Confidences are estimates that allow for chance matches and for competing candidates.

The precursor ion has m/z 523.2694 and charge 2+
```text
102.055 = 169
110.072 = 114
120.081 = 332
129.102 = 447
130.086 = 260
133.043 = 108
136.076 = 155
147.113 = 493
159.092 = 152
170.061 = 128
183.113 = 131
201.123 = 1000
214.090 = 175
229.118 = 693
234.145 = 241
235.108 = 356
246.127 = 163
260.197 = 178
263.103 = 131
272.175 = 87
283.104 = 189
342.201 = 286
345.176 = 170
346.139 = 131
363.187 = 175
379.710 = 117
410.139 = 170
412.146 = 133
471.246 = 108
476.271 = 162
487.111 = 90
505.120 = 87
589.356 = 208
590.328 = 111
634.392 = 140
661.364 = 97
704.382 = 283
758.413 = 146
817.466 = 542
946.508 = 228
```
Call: [-17.0265]-QGNEFQVIK [firm]
Modifications: cyclisation to pyroglutamate on the N-terminus
Calculated mass: 1044.5240 Da
Backbone bonds with an ion: 4 of 8
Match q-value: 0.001
Source protein: Olfactomedin-like protein 3 isoform X1 (olfml3.S, A0A1L8H6G3)
Protein's organism: Xenopus laevis
Residues the ladder does not order: Q1-N3, F5-V7
Explained peaks:
mz,ion
102.055,immonium E
120.081,immonium F
129.102,y1-H2O
130.086,y1-NH3
147.113,y1
260.197,y2
283.104,b3
412.146,b4
634.392,y5

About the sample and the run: Origin (species): Xenopus laevis. The proteins were cleaved with trypsin. Acquired on Q Exactive HF-X with HCD.